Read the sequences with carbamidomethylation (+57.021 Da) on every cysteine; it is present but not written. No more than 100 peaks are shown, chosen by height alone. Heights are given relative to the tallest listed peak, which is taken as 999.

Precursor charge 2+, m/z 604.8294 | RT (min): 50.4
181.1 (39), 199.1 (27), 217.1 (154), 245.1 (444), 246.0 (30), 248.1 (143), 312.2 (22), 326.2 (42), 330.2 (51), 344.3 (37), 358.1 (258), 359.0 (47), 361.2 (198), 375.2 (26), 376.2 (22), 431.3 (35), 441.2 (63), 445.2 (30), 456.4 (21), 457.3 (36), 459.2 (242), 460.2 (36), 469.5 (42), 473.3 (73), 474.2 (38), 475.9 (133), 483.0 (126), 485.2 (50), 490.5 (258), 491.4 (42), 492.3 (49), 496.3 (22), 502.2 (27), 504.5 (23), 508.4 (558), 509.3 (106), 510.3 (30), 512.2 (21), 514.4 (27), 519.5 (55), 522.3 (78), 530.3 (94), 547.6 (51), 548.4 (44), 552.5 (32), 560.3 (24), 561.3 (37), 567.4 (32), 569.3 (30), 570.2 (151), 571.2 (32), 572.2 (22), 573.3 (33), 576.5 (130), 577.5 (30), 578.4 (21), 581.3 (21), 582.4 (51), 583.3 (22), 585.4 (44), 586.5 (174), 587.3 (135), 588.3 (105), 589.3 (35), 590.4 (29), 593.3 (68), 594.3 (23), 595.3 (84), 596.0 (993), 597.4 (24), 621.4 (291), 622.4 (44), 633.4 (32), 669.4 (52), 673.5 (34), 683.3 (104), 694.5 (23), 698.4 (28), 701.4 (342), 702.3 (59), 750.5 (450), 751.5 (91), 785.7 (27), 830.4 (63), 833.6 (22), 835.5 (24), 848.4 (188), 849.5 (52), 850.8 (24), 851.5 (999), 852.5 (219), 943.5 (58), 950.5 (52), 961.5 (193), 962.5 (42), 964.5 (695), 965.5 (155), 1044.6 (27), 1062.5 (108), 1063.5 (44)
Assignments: 248.1 y2; 361.2 y3; 508.4 y4; 621.4 y5; 750.5 y6; 851.5 y7; 964.5 y8; 483.0 y8²⁺; 245.1 b2; 358.1 b3; 459.2 b4; 588.3 b5; 701.4 b6; 848.4 b7; 961.5 b8; 1062.5 b9; 441.2 b4-H2O; 570.2 b5-H2O; 683.3 b6-H2O; 830.4 b7-H2O; 943.5 b8-H2O; 217.1 a2; 330.2 a3; 596.0 prec-H2O²⁺; 359.0 b3 iso1; 460.2 b4 iso1; 509.3 y4 iso1; 571.2 b5-H2O iso1; 589.3 b5 iso1; 622.4 y5 iso1; 702.3 b6 iso1; 751.5 y6 iso1; 849.5 b7 iso1; 852.5 y7 iso1; 962.5 b8 iso1; 965.5 y8 iso1; 1063.5 b9 iso1
Peptide call: DELTELFITK (high, 99%)
Mods: none; Precursor error: +8.8 ppm; Matched intensity: 73%; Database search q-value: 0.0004; Stretches of unproven order: D1-E2

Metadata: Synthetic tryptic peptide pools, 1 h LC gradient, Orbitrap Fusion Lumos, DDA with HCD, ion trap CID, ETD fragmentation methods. The sample: run type: standard; material: synthetic tryptic peptide pool. Which fragmentation method? CID. Low-resolution MS/MS; allow 0.5 m/z on fragment masses. No biological sample was used; the peptides were synthesised.